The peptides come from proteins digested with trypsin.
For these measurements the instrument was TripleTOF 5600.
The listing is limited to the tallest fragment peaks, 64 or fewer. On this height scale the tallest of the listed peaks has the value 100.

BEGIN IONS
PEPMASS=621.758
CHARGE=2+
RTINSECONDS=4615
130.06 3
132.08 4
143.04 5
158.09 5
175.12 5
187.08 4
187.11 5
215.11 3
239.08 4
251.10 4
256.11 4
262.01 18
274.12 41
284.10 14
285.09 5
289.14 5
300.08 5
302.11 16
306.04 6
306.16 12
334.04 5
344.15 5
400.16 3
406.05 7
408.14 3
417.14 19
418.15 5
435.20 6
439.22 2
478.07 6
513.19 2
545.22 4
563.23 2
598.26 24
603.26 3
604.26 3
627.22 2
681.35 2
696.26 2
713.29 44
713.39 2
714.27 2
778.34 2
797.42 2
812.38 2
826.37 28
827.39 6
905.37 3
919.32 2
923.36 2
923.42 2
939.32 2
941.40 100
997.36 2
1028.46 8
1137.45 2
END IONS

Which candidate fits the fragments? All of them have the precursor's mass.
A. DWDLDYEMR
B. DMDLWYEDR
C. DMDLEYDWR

(A)
Matched fragment ions of the b and y series: 9 for A, 1 for B and 1 for C.

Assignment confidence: 0.99
Interpreted peaks: 175.12 y1, 274.12 a2, 284.10 b2-H2O, 289.14 y2-NH3, 302.11 b2, 306.16 y2, 344.15 internal-DLD, 408.14 internal-DYE, 417.14 b3, 435.20 y3, 598.26 y4, 696.26 y5-NH3, 713.29 y5, 826.37 y6, 941.40 y7